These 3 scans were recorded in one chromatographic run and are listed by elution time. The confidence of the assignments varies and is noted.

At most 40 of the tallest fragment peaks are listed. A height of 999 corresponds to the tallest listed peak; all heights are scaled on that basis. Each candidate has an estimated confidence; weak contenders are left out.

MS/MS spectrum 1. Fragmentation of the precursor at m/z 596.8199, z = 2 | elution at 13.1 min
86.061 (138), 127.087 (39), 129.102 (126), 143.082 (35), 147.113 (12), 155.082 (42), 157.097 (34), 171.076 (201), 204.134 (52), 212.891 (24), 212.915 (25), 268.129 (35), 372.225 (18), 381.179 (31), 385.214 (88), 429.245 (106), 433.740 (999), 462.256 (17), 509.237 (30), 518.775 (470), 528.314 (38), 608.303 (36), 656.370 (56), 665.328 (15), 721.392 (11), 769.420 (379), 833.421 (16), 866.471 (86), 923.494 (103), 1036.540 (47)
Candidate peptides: unknown

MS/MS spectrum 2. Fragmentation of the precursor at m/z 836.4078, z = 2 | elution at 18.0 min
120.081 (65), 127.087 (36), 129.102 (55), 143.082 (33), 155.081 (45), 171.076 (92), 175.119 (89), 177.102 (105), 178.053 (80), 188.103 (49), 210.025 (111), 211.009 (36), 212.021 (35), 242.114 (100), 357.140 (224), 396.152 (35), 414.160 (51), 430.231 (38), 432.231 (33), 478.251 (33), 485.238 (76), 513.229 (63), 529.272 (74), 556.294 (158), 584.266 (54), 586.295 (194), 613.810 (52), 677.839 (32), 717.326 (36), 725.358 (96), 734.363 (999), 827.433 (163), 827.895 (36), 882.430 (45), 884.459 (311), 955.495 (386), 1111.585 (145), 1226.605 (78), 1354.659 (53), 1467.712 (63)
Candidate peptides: unknown

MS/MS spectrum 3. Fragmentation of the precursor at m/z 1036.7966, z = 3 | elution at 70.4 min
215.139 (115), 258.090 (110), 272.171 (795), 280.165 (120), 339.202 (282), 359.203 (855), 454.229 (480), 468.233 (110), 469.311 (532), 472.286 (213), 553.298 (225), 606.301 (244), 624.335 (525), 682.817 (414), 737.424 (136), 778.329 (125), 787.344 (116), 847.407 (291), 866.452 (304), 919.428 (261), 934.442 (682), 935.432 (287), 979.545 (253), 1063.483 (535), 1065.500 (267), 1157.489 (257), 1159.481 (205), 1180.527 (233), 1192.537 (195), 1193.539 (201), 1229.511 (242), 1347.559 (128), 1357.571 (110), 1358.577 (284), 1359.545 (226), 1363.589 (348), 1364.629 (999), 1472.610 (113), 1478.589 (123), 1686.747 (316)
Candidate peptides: {"EIPIQDVAIQDFTC[Carbamidomethyl]DGNEESSC[Carbamidomethyl]QLSPR": "strong, 90%"}
Annotation: 215.139 a2 | 272.171 y2 | 339.202 PIQ internal | 359.203 y3 | 454.229 PIQD internal | 472.286 y4 | 553.298 PIQDV internal | 624.335 PIQDVA internal | 847.407 y7 | 934.442 y8 | 979.545 b9 | 1063.483 y9 | 1157.489 y20(2+) | 1363.589 y12

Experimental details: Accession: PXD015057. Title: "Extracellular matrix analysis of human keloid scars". Sample: Homo sapiens. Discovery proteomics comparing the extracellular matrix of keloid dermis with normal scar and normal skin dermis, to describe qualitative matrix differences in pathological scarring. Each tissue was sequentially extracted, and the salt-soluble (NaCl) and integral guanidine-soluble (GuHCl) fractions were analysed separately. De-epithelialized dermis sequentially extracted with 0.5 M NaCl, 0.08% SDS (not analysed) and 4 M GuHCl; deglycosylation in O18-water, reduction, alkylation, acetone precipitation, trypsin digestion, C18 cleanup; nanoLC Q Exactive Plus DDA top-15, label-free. The sample: material: dermis (de-epithelialized skin); extract: 0.5 M sodium chloride (loosely bound ECM fraction). For digestion, trypsin was used.